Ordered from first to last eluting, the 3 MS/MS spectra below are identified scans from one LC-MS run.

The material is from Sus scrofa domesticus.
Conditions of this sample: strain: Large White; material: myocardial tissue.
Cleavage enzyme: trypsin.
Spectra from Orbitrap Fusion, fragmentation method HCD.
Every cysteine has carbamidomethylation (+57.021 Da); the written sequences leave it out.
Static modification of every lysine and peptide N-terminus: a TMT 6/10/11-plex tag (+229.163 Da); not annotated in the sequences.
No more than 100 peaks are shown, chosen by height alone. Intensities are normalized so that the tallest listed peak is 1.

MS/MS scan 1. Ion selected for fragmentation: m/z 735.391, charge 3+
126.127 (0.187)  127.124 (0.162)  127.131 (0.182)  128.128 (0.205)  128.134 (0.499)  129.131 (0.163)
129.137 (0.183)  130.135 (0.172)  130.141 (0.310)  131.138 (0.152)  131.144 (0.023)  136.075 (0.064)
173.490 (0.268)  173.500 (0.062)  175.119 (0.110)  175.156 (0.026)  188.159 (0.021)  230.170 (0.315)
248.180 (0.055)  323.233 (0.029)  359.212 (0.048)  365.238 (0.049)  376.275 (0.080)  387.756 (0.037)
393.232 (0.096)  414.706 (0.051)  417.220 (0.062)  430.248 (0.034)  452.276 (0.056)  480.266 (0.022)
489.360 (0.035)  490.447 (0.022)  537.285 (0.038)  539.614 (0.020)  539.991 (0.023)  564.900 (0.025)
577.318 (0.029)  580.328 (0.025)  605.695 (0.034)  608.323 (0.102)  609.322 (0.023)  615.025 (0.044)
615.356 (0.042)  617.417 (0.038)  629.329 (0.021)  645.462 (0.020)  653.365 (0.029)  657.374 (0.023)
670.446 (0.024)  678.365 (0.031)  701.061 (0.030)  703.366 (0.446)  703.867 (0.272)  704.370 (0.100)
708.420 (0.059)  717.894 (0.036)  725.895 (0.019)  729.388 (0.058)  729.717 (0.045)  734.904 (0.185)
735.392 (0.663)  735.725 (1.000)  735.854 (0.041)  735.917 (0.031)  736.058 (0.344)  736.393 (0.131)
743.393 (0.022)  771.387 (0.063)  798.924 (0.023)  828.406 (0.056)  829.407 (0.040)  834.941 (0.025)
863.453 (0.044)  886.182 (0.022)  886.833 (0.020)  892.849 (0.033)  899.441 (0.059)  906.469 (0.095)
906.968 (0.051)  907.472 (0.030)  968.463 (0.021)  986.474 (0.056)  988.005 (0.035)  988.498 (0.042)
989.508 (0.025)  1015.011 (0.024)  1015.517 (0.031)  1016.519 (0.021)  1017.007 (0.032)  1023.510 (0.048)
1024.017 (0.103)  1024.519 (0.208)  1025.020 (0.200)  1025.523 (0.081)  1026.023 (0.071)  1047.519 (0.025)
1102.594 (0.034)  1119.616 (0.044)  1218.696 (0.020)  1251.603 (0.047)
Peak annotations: 175.119: y1 +R | 645.462: y3 +LK | 323.233: y3(2+) | 387.756: y4(2+) +E | 452.276: y5(2+) +E | 1119.616: y7 +SE | 1218.696: y8 +V | 653.365: y9(2+) +S | 798.924: y12(2+) +YGA | 906.469: y15(2+) +SGA | 393.232: b1 +Y | 480.266: b2 +S | 537.285: b3 +G | 608.323: b4 +A | 771.387: b5 +Y | 828.406: b6 +G | 899.441: b7 +A | 986.474: b8 +S | 1102.594: y7-NH3 | 968.463: b8-H2O | 365.238: a1 | 580.328: a4 | 743.393: a5 | 729.388: prec-H2O(3+) | 735.392: prec(3+) | 136.075: Imm-Y | 230.170: tag ion | 126.127: reporter ion | 127.124: reporter ion | 127.131: reporter ion | 128.128: reporter ion | 128.134: reporter ion | 129.131: reporter ion | 129.137: reporter ion | 130.135: reporter ion | 130.141: reporter ion | 131.138: reporter ion | 131.144: reporter ion | 609.322: b4 isotope | 729.717: prec-H2O(3+) isotope | 735.725: prec(3+) isotope | 736.058: prec(3+) 2nd isotope | 736.393: prec(3+) 3rd isotope | 829.407: b6 isotope | 906.968: y15(2+) isotope | 907.472: y15(2+) 2nd isotope
Match: YSGAYGASVSEEELKR
Reliability: 0.99
Competing matches: n/a
Elemental formula: C91[13C]8H156N22[15N]2O32
Observed mass: 2203.151 Da

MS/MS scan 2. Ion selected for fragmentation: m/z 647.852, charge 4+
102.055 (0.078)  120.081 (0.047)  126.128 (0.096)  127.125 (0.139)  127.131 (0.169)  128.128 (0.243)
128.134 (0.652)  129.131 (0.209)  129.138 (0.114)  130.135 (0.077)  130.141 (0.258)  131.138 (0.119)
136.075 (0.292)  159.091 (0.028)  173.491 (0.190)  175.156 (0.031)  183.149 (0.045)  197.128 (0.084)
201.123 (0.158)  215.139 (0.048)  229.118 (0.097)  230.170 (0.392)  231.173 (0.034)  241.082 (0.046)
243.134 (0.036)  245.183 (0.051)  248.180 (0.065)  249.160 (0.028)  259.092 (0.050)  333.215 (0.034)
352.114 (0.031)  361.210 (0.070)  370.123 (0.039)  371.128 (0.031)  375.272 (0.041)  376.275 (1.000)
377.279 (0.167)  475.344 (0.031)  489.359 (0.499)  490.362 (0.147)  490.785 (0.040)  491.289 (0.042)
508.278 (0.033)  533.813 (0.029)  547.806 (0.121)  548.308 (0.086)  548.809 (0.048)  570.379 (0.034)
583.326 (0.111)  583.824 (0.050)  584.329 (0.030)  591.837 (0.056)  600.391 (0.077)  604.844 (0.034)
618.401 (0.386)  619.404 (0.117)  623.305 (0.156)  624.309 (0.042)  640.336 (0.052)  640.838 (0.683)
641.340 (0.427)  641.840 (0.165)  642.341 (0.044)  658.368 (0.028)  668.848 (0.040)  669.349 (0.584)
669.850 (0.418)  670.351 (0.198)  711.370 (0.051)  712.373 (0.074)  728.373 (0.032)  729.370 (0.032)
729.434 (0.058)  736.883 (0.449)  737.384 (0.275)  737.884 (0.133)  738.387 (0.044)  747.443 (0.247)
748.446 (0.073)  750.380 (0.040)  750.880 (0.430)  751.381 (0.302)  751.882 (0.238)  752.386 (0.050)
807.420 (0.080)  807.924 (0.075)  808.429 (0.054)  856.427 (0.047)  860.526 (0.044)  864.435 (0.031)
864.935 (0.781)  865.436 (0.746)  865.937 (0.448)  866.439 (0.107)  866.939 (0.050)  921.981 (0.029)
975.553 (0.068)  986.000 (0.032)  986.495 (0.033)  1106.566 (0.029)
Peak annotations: 376.275: y1 +K | 489.359: y2 +L | 245.183: y2(2+) | 618.401: y3 +E | 747.443: y4 +E | 860.526: y5 +L | 975.553: y6 +D | 712.373: y10(2+) | 361.210: b1 +M | 508.278: b2 +F | 623.305: b3 +D | 490.785: b4(2+) +K | 547.806: b5(2+) +N | 583.326: b6(2+) +A | 640.838: b7(2+) +D | 669.349: b8(2+) +G | 750.880: b9(2+) +Y | 807.420: b10(2+) +I | 864.935: b11(2+) +D | 986.000: b13(2+) +LE | 600.391: y3-H2O | 729.434: y4-H2O | 856.427: b11-NH3(2+) | 333.215: a1 | 201.123: internal-ID-CO | 215.139: internal-LE-CO | 229.118: internal-ID | 241.082: internal-EE-H2O | 243.134: internal-LE | 259.092: internal-EE | 658.368: internal-DKNA | 102.055: Imm-E | 120.081: Imm-F | 136.075: Imm-Y | 230.170: tag ion | 126.128: reporter ion | 127.125: reporter ion | 127.131: reporter ion | 128.128: reporter ion | 128.134: reporter ion | 129.131: reporter ion | 129.138: reporter ion | 130.135: reporter ion | 130.141: reporter ion | 131.138: reporter ion | 231.173: tag ion isotope | 377.279: y1 isotope | 490.362: y2 isotope | 491.289: b4(2+) isotope | 548.308: b5(2+) isotope | 548.809: b5(2+) 2nd isotope | 583.824: b6(2+) isotope | 584.329: b6(2+) 2nd isotope | 619.404: y3 isotope | 624.309: b3 isotope | 641.340: b7(2+) isotope | 641.840: b7(2+) 2nd isotope | 642.341: b7(2+) 3rd isotope | 669.850: b8(2+) isotope | 670.351: b8(2+) 2nd isotope | 748.446: y4 isotope | 751.381: b9(2+) isotope | 751.882: b9(2+) 2nd isotope | 752.386: b9(2+) 3rd isotope | 807.924: b10(2+) isotope | 808.429: b10(2+) 2nd isotope | 865.436: b11(2+) isotope | 865.937: b11(2+) 2nd isotope | 866.439: b11(2+) 3rd isotope | 986.495: b13(2+) isotope
Match: MFDKNADGYIDLEELK
Reliability: 0.99
Competing matches: n/a
Elemental formula: C108[13C]12H189N22[15N]3O35S
Protein match: Troponin C, slow skeletal and cardiac muscles (TNNC1, P63317)
Species: Sus scrofa
Observed mass: 2587.379 Da

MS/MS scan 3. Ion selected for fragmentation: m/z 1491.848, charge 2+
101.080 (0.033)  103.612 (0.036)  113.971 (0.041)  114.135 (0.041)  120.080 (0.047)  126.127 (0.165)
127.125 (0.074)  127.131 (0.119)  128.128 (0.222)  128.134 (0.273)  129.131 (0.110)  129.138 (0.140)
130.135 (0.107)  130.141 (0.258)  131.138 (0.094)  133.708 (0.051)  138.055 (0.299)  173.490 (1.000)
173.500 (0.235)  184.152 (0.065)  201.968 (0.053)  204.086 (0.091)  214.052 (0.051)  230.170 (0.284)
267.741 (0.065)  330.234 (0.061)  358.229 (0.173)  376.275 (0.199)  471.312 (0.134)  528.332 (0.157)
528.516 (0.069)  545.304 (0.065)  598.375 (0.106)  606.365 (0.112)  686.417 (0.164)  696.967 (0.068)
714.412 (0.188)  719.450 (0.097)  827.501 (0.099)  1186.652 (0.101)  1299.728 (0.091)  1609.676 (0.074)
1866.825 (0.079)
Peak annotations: 376.275: y1 +K | 606.365: y3 +TE | 719.450: y4 +L | 358.229: b1 +Q | 471.312: b2 +I | 528.332: b3 +G | 714.412: b4 +W | 827.501: b5 +L | 330.234: a1 | 686.417: a4 | 230.170: tag ion | 126.127: reporter ion | 127.125: reporter ion | 127.131: reporter ion | 128.128: reporter ion | 128.134: reporter ion | 129.131: reporter ion | 129.138: reporter ion | 130.135: reporter ion | 130.141: reporter ion | 131.138: reporter ion
Match: QIGWLTEQLPSGGTAPTLALLTEK
Reliability: 0.90
Competing matches: n/a
Elemental formula: C130[13C]8H226N30[15N]2O40
Observed mass: 2981.681 Da